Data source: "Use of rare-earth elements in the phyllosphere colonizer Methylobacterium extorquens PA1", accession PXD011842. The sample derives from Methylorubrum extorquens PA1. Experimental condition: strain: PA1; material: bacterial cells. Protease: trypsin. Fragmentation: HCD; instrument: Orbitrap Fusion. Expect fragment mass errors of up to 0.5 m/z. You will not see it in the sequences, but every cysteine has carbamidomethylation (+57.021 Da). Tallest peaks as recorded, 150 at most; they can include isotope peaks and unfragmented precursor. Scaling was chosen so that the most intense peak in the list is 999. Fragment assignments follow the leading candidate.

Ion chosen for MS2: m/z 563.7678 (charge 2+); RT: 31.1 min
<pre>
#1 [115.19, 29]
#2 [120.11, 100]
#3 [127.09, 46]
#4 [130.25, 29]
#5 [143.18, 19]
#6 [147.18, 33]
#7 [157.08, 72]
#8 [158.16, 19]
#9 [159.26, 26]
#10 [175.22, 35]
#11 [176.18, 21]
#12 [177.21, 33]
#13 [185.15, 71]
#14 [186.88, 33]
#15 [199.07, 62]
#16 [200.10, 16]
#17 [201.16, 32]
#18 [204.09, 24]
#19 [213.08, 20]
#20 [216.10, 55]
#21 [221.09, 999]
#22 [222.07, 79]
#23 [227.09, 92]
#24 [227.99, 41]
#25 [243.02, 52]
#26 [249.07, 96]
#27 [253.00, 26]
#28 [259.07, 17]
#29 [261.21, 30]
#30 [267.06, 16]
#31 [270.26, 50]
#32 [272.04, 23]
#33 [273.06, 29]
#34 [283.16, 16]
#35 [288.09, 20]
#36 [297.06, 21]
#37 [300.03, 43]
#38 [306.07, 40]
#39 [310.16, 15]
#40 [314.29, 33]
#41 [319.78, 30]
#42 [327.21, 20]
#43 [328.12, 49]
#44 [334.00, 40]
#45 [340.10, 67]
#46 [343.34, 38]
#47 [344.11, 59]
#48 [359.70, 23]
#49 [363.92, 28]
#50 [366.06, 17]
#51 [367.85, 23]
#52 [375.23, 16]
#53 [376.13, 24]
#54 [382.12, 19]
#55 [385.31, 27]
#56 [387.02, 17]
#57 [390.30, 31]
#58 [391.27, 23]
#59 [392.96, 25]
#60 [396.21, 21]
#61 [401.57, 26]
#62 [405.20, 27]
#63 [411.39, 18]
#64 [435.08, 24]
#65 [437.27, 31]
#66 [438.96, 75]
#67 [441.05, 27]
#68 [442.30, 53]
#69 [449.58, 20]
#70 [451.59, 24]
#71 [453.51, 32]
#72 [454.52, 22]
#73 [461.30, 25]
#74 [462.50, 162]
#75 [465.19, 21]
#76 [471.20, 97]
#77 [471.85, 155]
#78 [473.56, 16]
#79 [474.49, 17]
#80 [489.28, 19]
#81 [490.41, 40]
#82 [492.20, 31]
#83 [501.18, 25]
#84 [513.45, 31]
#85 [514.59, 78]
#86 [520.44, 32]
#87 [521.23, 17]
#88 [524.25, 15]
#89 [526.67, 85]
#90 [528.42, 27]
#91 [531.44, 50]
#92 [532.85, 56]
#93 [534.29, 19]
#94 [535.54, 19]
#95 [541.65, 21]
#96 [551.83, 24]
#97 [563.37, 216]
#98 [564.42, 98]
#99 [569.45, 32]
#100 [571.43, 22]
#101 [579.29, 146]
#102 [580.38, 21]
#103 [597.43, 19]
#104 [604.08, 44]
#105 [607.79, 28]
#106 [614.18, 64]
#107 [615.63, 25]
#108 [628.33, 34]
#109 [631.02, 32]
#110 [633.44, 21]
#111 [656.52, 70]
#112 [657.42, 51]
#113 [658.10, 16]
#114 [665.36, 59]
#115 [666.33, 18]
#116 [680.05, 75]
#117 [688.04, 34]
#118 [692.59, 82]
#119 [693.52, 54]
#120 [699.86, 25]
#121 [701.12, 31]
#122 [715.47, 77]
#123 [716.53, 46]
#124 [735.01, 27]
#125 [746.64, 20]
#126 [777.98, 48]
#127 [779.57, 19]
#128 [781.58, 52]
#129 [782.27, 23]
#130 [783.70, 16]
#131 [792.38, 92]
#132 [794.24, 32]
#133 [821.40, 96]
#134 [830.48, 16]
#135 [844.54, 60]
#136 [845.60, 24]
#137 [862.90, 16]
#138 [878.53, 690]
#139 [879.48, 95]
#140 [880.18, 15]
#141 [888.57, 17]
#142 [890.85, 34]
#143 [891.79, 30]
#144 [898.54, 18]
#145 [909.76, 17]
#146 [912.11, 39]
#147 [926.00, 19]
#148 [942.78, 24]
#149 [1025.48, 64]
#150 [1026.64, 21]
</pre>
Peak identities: y1 at 147.18, y3 at 405.20, y4 at 492.20, y5 at 579.29, y6 at 692.59, y7 at 821.40, y8 at 878.53, y9 at 1025.48, b2 at 249.07, b3 at 306.07, a2 at 221.09, F immonium at 120.11, y5 isotope at 580.38, y8 isotope at 879.48, y9 isotope at 1026.64
Candidates, best first:
1. TFGEISSEEK (99%)
Modified residues: none | Formula: C48H75N11O20 | Calculated monoisotopic mass: 1125.5190 Da | Share of listed intensity explained: 33% | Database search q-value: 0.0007 | Order taken from the database: none